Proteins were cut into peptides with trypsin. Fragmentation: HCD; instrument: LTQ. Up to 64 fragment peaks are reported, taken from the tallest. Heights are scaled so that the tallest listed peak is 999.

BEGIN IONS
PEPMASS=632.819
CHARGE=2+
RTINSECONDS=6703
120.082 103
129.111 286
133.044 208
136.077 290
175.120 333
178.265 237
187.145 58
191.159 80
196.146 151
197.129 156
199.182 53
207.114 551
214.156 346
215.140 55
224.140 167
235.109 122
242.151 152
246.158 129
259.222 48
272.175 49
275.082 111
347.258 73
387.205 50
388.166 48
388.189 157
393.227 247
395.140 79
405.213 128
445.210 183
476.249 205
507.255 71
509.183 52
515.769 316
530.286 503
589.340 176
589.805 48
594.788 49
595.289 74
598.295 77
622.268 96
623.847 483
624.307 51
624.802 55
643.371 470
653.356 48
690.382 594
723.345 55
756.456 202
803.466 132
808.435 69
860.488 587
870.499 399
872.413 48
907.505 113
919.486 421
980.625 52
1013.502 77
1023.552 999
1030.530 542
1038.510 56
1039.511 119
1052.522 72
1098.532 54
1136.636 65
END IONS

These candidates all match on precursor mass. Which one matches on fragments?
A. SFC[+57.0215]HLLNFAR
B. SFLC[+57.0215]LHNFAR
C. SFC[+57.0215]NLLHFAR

SFC[+57.0215]NLLHFAR, listed as C.

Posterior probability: 0.99
Annotation: imm F 120.08; imm C(cam) 133.04; y1 175.12; a2 207.11; b2 235.11; y2 246.16; internal-C[+57.0215]NL 388.17; y3 393.23; b3 395.14; y8-NH3²⁺ 507.26; b4 509.18; y8²⁺ 515.77; y4 530.29; b5 622.27; prec-NH3²⁺ 624.31; y5 643.37; y6 756.46; y7 870.50; b7 872.41; y8-NH3 1013.50; y8 1030.53
Likely interfering peptide: QLYGLTIATER, 2+, precursor 632.85. Ions: b2 242.15; b3 405.21; y4 476.25; y6 690.38; y7 803.47; b8 860.49; y9 1023.55; y10 1136.64